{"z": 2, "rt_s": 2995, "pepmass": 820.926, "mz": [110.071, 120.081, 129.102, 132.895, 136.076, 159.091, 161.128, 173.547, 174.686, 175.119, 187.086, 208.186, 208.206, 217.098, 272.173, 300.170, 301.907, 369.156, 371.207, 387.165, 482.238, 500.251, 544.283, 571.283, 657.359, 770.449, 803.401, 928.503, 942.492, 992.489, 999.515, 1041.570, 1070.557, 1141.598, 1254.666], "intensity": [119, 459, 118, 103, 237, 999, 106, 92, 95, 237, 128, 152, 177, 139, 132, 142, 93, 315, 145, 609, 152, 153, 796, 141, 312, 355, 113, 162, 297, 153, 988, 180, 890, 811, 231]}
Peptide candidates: {"EAWLAAGGDILPANSR": "99%"}
Chemical formula: C72H113N21O23 | Share of listed intensity explained: 75% | Bonds covered: 9 of 15 | Neutral mass: 1639.837 Da
What each peak is: 159.091 = W immonium; 999.515 = y10; 1070.557 = y11; 1141.598 = y12; 544.283 = y5; 387.165 = b3; 770.449 = y7; 369.156 = b3-H2O; 657.359 = y6; 942.492 = y9; 175.119 = y1; 1254.666 = y13; 500.251 = b4; 482.238 = b4-H2O; 371.207 = internal AWL; 300.170 = internal WL; 571.283 = b5; 272.173 = internal WL-CO

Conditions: Digestion: trypsin. For these measurements the instrument was Q Exactive and fragmentation was done by HCD.